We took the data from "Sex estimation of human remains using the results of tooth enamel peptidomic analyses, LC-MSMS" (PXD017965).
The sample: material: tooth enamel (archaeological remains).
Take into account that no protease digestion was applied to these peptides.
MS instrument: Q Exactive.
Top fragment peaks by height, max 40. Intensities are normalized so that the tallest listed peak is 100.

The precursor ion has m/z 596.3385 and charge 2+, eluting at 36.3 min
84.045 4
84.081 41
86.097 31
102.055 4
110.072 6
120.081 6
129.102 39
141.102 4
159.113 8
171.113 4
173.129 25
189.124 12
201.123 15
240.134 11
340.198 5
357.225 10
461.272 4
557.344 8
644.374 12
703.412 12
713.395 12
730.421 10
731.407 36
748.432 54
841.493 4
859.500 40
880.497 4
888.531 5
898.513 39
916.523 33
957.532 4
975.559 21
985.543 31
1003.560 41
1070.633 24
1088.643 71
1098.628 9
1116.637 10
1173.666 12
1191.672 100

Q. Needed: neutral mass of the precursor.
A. 1190.662 Da [(m/z − 1.00728) × 2].

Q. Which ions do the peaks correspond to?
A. immonium K-NH3 84.081 | immonium L/I 86.097 | y2-H2O 171.113 | a2 173.129 | y2 189.124 | b2 201.123 | b3-NH3 340.198 | b3 357.225 | y5 461.272 | b5 557.344 | b6 644.374 | a7 703.412 | b7-H2O 713.395 | b7 731.407 | b8-H2O 841.493 | b8 859.500 | a9 888.531 | b9-H2O 898.513 | b9 916.523 | a10 975.559 | b10-H2O 985.543 | b10 1003.560 | a11 1088.643 | b11-H2O 1098.628 | b11 1116.637 | precursor 1191.672

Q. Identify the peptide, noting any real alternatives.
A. SLRISSSKGSLG
ID confidence: 0.99
Next best: none found

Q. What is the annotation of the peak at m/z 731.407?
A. m/z 731.407, ion b7, the first 7 residues (SLRISSS), charge 1+.